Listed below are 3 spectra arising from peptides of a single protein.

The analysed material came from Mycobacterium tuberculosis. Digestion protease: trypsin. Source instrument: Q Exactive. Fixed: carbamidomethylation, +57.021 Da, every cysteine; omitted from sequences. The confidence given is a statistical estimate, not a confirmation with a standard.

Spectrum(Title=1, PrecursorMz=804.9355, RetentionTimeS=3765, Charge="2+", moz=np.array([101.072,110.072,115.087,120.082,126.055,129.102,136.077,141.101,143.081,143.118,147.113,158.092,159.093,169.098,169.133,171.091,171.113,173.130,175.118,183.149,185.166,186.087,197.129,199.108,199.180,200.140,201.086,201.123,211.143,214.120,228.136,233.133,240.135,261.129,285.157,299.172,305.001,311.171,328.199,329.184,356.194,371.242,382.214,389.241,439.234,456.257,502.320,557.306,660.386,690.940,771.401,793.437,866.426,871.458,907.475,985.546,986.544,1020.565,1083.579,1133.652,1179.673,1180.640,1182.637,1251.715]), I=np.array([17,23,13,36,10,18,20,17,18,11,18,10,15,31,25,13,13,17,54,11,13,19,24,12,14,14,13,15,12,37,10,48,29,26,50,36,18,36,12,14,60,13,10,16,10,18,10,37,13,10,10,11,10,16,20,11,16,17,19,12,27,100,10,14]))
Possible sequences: {"M[+15.9949]LTNLINSGFILEK": "almost certain, 99%"}
Marked peaks: {"147.113": "y1", "389.241": "y3", "502.320": "y4", "793.437": "y7", "907.475": "y8", "1020.565": "y9", "1133.652": "y10", "261.129": "b2", "129.102": "y1-H2O", "197.129": "b2-CH4SO", "233.133": "a2", "120.082": "immonium F"}

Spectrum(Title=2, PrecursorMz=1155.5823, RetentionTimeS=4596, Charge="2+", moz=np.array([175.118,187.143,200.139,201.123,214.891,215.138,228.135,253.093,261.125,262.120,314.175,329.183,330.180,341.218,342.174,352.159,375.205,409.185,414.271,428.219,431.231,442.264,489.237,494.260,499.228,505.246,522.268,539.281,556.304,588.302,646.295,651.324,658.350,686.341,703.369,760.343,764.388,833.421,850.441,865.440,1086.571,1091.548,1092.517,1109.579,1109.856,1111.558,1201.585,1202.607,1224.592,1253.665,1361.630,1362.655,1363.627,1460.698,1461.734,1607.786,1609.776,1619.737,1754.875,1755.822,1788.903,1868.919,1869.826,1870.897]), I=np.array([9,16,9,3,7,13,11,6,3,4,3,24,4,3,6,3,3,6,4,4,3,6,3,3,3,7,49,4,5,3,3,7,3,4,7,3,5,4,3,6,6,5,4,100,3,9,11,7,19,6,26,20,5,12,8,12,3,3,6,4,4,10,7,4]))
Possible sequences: {"TLNINFFVHDPFTLEPYSR": "almost certain, 99%"}
Marked peaks: {"175.118": "y1", "522.268": "y4", "764.388": "y6", "865.440": "y7", "1109.579": "y9", "1224.592": "y10", "1361.630": "y11", "1460.698": "y12", "1607.786": "y13", "1754.875": "y14", "1868.919": "y15", "215.138": "b2", "329.183": "b3", "442.264": "b4", "556.304": "b5", "703.369": "b6", "850.441": "b7", "1086.571": "b9", "1201.585": "b10", "1788.903": "b15", "505.246": "y4-NH3", "1091.548": "y9-H2O", "1092.517": "y9-NH3", "539.281": "b5-NH3", "686.341": "b6-NH3", "833.421": "b7-NH3", "187.143": "a2", "414.271": "a4", "200.139": "LN-CO internal", "228.135": "LN internal", "253.093": "HD internal", "261.125": "PY internal", "262.120": "NF internal", "341.218": "LNI internal", "342.174": "NIN internal", "352.159": "VHD internal", "375.205": "INF internal", "409.185": "NFF internal", "499.228": "FVHD internal", "588.302": "PFTLE internal"}

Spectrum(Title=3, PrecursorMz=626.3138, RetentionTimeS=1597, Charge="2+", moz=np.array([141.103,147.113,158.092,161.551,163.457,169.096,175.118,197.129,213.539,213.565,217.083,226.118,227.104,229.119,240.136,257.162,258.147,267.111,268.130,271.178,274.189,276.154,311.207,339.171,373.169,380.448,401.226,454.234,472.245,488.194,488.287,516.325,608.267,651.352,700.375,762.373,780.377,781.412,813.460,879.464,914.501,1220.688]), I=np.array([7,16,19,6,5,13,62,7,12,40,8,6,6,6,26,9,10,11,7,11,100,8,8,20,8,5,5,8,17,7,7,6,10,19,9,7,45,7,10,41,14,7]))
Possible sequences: {"DEKVEYVDVR": "almost certain, 99%"}
Marked peaks: {"175.118": "y1", "274.189": "y2", "488.287": "y4", "651.352": "y5", "879.464": "y7", "373.169": "b3", "472.245": "b4", "158.092": "y1-NH3", "257.162": "y2-NH3", "762.373": "y6-H2O", "454.234": "b4-H2O", "217.083": "a2", "229.119": "VE internal", "240.136": "EK-H2O internal", "258.147": "EK internal"}

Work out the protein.
Glutamine synthetase (glnA1, P9WN39).

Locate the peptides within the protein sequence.
DEKVEYVDVR (15-24), TLNINFFVHDPFTLEPYSR (88-106), MLTNLINSGFILEK (202-215).

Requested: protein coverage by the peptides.
Residue count: 43 covered of 478 total (9%).